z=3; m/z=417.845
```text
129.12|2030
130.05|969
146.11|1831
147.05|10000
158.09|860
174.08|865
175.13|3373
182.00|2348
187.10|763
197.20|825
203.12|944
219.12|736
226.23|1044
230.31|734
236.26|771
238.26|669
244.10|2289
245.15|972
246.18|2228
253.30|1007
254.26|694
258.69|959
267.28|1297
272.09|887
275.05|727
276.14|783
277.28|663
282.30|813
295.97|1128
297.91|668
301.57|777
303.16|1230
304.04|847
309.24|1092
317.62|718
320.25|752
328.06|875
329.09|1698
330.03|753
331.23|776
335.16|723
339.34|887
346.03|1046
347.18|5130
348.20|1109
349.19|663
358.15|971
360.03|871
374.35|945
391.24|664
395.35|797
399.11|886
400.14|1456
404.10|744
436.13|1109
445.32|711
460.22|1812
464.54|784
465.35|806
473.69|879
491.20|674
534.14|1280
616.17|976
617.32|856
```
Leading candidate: S[+79.9663]FM[+15.9949]RFGGEPK
Confidence: fairly high, 95%
Bonds covered: 2 of 9
Annotated peaks: y1 = 147.05 | y6 2+ = 317.62 | y1-H2O = 129.12 | b7-H3PO4 2+ = 391.24 | y2 or y5 2+ = 244.10

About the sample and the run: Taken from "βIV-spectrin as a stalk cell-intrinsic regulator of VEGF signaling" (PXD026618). Origin (species): Mus musculus. Recorded for this sample: material: endothelial cells; extract: phosphopeptide enrichment, Fe-NTA. Spectrometer: Orbitrap Fusion Lumos. Fragments were measured at unit resolution, so match them within 0.5 m/z.